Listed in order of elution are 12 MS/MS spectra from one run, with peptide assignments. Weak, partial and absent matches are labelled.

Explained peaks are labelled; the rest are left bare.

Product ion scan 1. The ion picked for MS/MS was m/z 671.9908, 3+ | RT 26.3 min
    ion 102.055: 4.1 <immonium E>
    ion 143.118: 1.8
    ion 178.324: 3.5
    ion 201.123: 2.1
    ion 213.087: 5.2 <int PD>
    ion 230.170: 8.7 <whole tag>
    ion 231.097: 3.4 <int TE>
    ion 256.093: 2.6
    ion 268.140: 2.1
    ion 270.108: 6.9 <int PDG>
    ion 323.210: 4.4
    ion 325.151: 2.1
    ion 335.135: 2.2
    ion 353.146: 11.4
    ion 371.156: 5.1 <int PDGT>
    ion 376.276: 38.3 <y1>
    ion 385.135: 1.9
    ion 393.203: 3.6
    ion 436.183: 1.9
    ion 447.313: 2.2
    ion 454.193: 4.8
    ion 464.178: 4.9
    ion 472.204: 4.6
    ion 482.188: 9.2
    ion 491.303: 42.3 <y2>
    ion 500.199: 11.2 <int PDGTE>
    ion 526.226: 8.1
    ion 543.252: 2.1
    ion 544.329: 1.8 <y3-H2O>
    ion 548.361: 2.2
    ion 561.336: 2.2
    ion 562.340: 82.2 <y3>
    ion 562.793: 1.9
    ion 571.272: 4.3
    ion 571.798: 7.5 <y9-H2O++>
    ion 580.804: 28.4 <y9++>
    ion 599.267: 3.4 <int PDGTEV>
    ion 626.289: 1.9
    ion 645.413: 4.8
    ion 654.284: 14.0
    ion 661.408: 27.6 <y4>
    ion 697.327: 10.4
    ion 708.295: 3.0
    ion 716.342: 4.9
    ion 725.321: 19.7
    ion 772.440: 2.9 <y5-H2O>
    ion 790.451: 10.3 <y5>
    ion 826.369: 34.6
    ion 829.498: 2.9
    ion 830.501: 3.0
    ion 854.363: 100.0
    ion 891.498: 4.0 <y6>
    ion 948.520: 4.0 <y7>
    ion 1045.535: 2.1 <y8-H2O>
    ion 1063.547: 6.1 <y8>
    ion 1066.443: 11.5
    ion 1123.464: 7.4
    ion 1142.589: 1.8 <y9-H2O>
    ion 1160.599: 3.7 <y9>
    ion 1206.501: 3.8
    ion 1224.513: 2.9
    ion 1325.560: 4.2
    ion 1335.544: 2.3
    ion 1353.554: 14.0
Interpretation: (tmt)-EEQAEPDGTEVADK(tmt), carrying a potassium ion in place of a proton (+37.956 Da) at an undetermined site (probable)

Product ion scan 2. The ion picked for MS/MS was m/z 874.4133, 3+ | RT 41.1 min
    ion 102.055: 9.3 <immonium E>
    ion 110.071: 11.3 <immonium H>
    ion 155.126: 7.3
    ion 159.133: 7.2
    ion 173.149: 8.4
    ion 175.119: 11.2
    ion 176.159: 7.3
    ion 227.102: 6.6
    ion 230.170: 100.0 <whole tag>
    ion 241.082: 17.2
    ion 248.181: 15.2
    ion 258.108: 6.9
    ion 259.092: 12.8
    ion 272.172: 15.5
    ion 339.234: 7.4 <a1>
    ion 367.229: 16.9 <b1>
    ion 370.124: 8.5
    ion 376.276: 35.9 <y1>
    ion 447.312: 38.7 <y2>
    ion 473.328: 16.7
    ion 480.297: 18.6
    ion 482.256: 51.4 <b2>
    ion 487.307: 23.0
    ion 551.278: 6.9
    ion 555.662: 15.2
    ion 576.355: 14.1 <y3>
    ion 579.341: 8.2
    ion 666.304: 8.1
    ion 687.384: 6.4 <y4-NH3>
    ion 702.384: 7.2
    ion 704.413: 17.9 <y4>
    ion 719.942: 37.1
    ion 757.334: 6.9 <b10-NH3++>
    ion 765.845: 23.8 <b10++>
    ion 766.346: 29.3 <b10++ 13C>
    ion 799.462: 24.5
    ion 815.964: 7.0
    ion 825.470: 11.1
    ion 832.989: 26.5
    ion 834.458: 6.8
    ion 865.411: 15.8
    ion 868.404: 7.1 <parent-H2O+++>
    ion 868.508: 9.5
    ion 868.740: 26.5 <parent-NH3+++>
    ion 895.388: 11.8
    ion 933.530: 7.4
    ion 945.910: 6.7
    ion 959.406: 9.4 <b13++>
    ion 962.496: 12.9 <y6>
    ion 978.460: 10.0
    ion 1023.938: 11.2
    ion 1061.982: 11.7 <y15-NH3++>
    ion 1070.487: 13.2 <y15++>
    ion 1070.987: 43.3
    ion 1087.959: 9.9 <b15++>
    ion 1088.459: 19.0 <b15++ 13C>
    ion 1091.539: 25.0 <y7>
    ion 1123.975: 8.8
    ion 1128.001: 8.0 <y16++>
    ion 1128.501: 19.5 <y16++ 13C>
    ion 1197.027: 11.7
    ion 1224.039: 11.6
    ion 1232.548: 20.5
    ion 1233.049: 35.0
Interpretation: (tmt)-HDC(mmts)D(-h2o)LLREQYEEEQEAK(tmt) (possible) or (tmt)-HDC(mmts)DLLRE(-h2o)QYEEEQEAK(tmt) (unlikely)

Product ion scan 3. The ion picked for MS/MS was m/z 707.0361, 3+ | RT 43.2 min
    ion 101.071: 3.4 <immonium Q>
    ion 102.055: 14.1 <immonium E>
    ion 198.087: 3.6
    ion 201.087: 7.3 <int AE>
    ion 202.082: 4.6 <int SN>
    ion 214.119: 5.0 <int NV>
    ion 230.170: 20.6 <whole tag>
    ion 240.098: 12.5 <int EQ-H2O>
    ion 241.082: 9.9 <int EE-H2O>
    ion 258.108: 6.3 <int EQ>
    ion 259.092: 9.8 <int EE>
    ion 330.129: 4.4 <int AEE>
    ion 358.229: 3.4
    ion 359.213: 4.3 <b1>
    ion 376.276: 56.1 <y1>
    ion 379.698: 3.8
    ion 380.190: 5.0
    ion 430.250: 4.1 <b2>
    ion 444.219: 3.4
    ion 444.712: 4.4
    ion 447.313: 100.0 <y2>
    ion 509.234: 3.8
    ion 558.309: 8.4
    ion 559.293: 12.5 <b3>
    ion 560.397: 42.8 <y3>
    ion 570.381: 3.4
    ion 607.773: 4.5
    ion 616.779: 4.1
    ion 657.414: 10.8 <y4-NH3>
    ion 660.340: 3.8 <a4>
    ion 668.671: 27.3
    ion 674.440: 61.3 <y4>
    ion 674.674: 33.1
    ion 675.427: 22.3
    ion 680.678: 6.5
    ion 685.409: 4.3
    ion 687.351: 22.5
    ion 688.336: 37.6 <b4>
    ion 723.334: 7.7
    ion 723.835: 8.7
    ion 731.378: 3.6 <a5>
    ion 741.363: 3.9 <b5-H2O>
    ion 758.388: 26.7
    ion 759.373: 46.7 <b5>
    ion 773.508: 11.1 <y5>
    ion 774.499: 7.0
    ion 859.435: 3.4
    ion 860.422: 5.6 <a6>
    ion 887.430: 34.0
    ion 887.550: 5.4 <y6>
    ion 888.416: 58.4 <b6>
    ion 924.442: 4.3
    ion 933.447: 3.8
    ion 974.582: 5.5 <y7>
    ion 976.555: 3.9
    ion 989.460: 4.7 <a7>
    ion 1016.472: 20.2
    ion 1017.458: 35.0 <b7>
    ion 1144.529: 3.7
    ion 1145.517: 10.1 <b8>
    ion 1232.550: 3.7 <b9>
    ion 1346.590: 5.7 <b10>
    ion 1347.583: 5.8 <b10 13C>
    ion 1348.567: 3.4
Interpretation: (tmt)-Q(deam)AEEAEEQSNVNLAK(tmt) (confident)

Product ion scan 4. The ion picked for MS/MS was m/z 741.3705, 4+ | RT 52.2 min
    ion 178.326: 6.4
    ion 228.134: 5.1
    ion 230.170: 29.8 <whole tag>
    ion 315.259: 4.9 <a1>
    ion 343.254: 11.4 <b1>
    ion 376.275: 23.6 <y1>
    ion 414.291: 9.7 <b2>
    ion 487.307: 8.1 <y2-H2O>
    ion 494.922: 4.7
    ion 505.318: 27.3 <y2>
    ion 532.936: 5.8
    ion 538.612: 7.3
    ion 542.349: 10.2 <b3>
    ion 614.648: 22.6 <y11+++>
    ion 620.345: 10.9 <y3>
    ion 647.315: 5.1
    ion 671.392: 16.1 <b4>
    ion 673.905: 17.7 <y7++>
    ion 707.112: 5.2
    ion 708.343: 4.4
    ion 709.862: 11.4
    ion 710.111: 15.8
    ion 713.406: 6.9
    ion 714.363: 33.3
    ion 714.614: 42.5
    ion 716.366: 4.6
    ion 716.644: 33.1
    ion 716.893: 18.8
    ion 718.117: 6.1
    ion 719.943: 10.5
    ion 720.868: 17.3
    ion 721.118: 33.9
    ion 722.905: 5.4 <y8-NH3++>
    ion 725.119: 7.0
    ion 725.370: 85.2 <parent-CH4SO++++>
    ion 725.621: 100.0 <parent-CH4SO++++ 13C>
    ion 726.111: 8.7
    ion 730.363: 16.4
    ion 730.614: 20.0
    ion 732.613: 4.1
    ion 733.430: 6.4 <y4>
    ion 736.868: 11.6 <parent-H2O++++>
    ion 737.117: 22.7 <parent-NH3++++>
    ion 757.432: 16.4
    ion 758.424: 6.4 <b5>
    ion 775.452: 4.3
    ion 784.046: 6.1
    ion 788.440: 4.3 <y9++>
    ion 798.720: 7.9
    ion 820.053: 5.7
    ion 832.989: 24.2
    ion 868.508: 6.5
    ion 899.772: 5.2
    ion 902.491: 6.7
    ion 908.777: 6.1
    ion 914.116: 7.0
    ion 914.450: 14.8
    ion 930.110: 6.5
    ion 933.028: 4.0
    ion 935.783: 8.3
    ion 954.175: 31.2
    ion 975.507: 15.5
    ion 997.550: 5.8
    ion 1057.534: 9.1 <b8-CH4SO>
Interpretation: (tmt)-LAQESTM(ox)DVENDK(tmt)QQLDEK(tmt) + a calcium ion in place of two protons (+37.947 Da) (site open) (probable)

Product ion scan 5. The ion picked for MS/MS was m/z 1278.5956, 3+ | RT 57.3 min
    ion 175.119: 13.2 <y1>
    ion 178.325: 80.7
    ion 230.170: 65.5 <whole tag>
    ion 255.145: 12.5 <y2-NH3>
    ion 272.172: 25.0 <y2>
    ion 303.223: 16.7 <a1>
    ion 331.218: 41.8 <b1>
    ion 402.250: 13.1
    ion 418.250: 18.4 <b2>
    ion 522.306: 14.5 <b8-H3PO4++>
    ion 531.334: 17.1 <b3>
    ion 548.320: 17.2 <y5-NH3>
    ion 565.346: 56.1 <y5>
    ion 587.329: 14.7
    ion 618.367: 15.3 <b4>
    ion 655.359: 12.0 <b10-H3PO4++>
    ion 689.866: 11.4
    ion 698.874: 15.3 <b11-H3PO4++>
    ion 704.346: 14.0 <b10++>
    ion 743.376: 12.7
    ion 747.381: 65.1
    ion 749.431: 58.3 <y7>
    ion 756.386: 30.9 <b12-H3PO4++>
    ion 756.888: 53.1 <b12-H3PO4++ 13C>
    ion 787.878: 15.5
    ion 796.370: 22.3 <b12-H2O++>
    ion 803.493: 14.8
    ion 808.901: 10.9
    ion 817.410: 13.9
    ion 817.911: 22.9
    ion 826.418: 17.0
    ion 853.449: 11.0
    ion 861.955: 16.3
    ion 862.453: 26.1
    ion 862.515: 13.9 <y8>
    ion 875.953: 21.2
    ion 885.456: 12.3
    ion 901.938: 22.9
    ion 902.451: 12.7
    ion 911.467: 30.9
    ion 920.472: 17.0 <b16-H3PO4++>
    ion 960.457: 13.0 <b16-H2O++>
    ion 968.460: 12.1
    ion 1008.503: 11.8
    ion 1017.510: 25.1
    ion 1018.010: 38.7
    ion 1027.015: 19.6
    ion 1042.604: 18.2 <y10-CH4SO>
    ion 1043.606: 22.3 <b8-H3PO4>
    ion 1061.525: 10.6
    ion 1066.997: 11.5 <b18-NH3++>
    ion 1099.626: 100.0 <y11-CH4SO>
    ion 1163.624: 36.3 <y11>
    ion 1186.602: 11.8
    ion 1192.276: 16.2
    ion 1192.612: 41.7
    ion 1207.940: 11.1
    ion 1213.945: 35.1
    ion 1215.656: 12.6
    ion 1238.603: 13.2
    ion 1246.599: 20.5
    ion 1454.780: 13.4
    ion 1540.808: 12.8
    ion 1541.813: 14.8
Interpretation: (tmt)-TSLSSLRS(ph)EHSN(deam)GTVAPDS(ph)PAADGPM(ox)LPSPPVPR (probable)

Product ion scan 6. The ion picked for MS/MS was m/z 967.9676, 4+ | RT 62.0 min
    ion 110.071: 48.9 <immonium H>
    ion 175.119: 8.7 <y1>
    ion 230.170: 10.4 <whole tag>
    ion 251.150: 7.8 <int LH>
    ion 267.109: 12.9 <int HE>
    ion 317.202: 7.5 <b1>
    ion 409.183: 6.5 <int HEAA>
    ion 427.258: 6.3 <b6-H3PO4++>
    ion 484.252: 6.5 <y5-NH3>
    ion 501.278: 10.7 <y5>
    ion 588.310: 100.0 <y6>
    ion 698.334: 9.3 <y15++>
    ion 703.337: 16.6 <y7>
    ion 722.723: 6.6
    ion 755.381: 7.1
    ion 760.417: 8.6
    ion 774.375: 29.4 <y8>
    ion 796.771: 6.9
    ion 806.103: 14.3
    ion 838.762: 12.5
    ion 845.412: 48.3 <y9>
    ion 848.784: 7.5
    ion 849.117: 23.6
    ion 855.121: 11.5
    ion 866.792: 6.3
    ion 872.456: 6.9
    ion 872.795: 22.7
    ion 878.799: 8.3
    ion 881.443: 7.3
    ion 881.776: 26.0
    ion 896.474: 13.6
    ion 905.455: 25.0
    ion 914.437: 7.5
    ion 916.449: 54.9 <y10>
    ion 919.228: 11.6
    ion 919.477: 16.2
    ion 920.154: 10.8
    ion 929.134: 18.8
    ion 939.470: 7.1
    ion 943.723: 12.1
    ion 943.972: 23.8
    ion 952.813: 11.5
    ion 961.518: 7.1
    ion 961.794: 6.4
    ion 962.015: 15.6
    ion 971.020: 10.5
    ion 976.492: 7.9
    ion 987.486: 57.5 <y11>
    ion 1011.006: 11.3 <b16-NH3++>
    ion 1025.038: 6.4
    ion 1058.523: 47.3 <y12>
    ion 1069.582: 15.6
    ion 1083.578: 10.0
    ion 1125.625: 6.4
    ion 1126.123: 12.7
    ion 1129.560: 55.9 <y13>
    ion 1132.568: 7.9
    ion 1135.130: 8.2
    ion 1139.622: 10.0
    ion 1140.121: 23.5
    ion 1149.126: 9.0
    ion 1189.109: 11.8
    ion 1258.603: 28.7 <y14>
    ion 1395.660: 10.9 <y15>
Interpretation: (tmt)-SPLRT(ph)SLASLRSEQSN(deam)GS(ph)VLHEAAAAAADSPAGTR (unlikely) or (tmt)-S(ph)PLRTSLASLRSEQSNGS(ph)VLHEAAAAAADSPAGTR isolated at M+1 (unlikely) or (tmt)-SPLRTS(ph)LASLRSEQSNGS(ph)VLHEAAAAAADSPAGTR isolated at M+1 (unlikely) or (tmt)-SPLRT(ph)SLASLRSEQSNGS(ph)VLHEAAAAAADSPAGTR isolated at M+1 (unlikely)

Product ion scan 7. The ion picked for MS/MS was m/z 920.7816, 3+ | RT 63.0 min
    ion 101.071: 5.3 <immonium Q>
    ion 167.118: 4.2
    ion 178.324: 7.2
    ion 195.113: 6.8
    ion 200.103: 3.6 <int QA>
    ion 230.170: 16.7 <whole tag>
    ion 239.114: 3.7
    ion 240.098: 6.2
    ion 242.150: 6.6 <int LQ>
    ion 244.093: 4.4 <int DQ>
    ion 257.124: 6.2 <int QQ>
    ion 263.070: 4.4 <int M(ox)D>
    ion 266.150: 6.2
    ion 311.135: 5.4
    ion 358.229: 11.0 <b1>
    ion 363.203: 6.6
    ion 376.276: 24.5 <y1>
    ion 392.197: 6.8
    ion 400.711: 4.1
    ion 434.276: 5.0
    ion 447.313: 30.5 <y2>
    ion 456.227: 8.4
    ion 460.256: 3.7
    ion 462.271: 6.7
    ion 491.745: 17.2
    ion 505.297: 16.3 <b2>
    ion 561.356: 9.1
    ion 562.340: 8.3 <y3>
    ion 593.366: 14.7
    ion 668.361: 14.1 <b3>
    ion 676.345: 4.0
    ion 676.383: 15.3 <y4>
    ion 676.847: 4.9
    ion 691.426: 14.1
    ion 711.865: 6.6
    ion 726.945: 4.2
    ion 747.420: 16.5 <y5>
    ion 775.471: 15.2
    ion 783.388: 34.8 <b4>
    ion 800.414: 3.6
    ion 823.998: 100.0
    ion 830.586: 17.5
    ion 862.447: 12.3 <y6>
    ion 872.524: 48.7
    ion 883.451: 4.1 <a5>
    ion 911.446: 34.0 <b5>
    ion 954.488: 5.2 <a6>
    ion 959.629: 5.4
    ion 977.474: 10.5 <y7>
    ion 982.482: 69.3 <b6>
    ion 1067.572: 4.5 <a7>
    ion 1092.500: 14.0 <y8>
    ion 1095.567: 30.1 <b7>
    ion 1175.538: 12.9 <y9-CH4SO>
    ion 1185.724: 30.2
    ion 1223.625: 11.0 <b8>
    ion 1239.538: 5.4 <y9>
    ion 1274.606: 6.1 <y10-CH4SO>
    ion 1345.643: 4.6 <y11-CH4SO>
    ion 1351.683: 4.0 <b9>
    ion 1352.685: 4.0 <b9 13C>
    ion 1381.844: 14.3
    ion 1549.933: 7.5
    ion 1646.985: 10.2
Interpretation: (tmt)-QFYDQALQQAVM(ox)DDDANN(deam)AK(tmt) (possible) or (tmt)-QFYDQALQQAVM(ox)DDDAN(deam)NAK(tmt) (possible)

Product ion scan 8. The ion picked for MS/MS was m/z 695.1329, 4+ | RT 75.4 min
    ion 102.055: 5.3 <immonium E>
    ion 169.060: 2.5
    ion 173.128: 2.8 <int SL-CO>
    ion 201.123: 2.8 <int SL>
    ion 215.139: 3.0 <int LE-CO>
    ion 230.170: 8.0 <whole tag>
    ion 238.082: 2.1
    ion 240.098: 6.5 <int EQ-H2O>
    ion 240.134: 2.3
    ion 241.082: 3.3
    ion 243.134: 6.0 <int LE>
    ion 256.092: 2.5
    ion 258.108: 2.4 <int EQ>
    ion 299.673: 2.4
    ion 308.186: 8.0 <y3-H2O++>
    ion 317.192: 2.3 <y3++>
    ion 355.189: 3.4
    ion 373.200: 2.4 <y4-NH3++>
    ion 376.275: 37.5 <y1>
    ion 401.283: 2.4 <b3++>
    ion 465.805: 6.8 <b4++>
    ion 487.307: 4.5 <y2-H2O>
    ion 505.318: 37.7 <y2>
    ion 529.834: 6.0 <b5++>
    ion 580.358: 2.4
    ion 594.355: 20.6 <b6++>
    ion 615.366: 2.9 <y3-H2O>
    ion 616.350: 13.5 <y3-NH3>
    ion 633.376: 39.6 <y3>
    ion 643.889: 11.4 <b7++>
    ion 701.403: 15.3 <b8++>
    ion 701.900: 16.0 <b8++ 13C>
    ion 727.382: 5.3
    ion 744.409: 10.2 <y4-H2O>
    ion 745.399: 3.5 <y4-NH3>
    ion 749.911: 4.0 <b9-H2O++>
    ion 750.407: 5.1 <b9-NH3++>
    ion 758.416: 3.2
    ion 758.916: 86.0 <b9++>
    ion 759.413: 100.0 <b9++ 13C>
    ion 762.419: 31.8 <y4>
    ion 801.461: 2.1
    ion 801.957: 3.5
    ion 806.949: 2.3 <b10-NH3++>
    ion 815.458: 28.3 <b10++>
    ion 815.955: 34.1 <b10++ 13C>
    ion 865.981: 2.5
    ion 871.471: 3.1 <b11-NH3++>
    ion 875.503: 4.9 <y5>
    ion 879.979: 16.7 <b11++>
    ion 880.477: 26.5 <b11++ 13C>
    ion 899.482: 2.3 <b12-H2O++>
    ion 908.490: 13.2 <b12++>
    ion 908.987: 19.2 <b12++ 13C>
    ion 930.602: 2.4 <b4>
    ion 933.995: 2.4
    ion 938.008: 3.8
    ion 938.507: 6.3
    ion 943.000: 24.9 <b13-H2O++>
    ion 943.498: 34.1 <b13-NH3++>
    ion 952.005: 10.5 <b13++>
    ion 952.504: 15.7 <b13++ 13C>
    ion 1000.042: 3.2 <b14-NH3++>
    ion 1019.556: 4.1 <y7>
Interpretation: (tmt)-TK(tmt)LEQQ(deam)VDDLEGSLEQEK(tmt) (probable)

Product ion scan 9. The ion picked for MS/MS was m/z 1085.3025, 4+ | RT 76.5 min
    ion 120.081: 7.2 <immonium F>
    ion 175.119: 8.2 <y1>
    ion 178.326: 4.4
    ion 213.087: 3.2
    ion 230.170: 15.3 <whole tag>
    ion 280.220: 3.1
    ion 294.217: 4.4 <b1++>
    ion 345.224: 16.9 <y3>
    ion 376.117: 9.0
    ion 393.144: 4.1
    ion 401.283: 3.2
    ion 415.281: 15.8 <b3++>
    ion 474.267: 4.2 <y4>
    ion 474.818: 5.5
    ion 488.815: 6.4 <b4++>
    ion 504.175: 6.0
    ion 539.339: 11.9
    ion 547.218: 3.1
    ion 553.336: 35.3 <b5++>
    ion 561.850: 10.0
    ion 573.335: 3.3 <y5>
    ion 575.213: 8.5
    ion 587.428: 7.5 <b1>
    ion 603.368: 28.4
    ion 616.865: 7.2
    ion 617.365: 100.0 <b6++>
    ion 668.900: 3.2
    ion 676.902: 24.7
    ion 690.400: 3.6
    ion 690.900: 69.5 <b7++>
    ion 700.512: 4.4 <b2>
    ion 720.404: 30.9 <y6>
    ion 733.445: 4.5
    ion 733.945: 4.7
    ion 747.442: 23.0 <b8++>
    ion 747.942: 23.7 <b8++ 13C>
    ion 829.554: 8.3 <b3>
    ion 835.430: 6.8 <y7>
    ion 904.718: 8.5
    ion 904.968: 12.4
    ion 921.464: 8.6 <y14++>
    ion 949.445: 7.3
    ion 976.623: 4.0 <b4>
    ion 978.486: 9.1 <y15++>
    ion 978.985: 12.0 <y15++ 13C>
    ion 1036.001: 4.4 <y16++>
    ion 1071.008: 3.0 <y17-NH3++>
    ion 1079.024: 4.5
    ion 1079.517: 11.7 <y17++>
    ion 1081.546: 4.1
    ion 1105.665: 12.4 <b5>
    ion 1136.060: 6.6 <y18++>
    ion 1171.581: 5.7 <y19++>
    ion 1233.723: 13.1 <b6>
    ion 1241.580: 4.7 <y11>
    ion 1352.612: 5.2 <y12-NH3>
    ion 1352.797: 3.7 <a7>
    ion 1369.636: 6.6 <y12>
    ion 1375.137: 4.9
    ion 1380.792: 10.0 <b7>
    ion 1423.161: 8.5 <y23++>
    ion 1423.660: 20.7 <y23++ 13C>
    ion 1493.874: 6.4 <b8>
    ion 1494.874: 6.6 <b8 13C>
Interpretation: (tmt)-K(tmt)IEFEQFLPM(ox)MQAISN(deam)NK(tmt)DQGGYEDFVEGLR (possible) or (tmt)-K(tmt)IEFEQFLPM(ox)MQAISNN(deam)K(tmt)DQGGYEDFVEGLR (unlikely) or (tmt)-K(tmt)IEFEQFLPMM(ox)QAISNN(deam)K(tmt)DQGGYEDFVEGLR (unlikely)

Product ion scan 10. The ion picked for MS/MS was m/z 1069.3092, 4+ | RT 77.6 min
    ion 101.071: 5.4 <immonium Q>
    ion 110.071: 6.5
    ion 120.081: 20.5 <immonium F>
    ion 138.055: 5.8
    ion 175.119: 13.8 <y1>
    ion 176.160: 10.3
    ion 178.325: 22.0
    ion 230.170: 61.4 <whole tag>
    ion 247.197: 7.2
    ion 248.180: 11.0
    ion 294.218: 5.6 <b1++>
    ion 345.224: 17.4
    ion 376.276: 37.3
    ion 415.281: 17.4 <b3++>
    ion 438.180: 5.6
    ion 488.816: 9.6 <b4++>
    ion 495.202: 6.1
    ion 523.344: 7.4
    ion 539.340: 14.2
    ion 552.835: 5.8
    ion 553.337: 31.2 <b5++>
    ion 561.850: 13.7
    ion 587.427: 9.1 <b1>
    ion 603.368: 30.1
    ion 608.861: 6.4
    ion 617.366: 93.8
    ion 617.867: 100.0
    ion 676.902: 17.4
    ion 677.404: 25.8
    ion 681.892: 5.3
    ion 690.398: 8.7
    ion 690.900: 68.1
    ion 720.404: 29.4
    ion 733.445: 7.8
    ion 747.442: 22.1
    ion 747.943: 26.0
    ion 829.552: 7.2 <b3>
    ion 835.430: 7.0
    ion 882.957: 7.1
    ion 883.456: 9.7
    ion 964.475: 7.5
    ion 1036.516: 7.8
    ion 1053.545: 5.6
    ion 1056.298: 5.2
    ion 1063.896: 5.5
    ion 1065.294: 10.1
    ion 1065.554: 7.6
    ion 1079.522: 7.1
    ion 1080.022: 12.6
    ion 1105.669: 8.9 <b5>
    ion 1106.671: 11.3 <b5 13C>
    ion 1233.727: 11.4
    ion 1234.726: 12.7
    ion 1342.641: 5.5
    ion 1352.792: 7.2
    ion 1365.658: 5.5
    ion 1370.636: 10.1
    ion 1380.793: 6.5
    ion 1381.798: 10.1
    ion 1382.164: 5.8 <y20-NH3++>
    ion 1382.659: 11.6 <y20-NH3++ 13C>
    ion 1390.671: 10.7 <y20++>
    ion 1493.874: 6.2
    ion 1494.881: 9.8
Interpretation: (tmt)-K(tmt)EIFELM(ox)QT(ph)DLEMVTEDLAQK(tmt)VNRPY(ph)LR isolated at M+1 (unlikely) or (tmt)-K(tmt)EIFELM(ox)QTDLEMVT(ph)EDLAQK(tmt)VNRPY(ph)LR isolated at M+1 (unlikely) or (tmt)-K(tmt)EIFELM(ox)QT(ph)DLEMVT(ph)EDLAQK(tmt)VNRPYLR isolated at M+1 (unlikely)

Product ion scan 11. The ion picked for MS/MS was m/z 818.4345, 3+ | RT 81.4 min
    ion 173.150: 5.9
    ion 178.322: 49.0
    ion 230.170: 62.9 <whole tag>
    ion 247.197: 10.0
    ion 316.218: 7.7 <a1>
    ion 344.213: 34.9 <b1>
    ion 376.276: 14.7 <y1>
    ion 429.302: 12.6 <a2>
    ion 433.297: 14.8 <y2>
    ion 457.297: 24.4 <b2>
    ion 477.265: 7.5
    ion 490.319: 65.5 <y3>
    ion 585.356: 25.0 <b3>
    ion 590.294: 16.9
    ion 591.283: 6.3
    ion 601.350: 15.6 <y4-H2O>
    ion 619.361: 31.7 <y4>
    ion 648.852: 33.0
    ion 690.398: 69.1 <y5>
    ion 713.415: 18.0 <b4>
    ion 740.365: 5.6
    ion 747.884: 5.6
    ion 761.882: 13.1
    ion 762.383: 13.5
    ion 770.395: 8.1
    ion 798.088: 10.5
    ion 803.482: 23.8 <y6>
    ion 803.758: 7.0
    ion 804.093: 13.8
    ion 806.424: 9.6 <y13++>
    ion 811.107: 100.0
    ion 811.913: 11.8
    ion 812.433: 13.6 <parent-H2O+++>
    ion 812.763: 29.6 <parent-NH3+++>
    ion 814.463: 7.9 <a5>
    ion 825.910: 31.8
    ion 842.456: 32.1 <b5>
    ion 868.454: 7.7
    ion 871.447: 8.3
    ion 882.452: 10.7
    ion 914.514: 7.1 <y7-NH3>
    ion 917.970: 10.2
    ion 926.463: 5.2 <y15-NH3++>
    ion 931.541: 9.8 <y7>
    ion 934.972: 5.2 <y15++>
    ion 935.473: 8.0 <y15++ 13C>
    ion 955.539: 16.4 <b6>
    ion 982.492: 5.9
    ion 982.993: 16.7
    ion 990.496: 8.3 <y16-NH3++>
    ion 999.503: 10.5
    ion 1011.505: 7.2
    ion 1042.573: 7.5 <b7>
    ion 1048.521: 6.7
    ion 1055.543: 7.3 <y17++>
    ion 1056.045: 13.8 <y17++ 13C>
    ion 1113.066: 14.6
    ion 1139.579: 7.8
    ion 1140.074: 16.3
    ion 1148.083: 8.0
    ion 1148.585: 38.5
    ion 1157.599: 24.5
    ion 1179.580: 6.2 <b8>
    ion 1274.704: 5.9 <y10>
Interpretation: (tmt)-NLQQEISDLTEQIAEGGK(tmt) + a sodium ion in place of a proton (+21.982 Da) (site open) (probable)

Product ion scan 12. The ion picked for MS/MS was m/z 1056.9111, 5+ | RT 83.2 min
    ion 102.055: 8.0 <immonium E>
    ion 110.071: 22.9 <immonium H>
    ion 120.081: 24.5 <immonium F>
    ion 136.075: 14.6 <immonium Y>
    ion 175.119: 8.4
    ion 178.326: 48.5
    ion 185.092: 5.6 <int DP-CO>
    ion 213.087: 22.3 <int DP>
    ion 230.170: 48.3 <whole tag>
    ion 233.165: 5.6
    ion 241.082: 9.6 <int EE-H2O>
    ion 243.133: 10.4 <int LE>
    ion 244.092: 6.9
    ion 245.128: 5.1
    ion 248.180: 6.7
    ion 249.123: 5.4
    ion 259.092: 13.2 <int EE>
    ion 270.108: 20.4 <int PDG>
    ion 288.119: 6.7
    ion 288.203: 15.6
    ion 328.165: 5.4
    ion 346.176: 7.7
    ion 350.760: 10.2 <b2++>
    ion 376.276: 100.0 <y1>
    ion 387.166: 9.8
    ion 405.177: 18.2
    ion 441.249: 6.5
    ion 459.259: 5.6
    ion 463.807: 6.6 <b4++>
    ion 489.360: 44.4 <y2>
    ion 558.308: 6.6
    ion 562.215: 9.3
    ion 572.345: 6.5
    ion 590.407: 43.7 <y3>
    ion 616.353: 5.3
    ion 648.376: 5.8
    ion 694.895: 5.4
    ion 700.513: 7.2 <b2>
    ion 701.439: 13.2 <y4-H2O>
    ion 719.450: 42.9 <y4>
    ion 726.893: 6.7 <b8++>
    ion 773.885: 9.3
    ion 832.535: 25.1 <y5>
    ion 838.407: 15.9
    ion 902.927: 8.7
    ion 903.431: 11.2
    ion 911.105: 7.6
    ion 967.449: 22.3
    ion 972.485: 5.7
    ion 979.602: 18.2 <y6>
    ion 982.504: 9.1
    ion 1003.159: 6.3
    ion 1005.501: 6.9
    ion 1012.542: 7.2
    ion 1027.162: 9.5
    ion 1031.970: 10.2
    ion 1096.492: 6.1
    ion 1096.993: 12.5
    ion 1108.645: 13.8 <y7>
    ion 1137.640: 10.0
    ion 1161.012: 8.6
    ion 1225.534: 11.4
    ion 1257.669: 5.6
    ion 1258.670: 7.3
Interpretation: (tmt)-LK(tmt)PESM(ox)YET(ph)WEDDLDGIHIVAFAEEADPDGY(ph)EFLETLK(tmt) isolated at M+1 (unlikely) or (tmt)-LK(tmt)PES(ph)M(ox)Y(ph)ETWEDDLDGIHIVAFAEEADPDGYEFLETLK(tmt) isolated at M+1 (unlikely) or (tmt)-LK(tmt)PESM(ox)Y(ph)ET(ph)WEDDLDGIHIVAFAEEADPDGYEFLETLK(tmt) isolated at M+1 (unlikely) or (tmt)-LK(tmt)PES(ph)M(ox)YET(ph)WEDDLDGIHIVAFAEEADPDGYEFLETLK(tmt) isolated at M+1 (unlikely)

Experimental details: The sample originates from Mus musculus. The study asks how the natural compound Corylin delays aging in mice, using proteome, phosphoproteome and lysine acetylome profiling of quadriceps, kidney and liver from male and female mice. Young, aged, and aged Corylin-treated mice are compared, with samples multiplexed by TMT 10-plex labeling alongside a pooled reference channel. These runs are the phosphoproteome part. Conditions of this sample: strain: C57BL/6J; material: quadriceps muscle; extract: TiO2 phosphopeptide enrichment (acetyl-lysine flow-through); sex: male; mixed groups: young, aged, aged + Corylin, pooled reference. Proteolysis was carried out with trypsin. MS instrument: Orbitrap Fusion Lumos.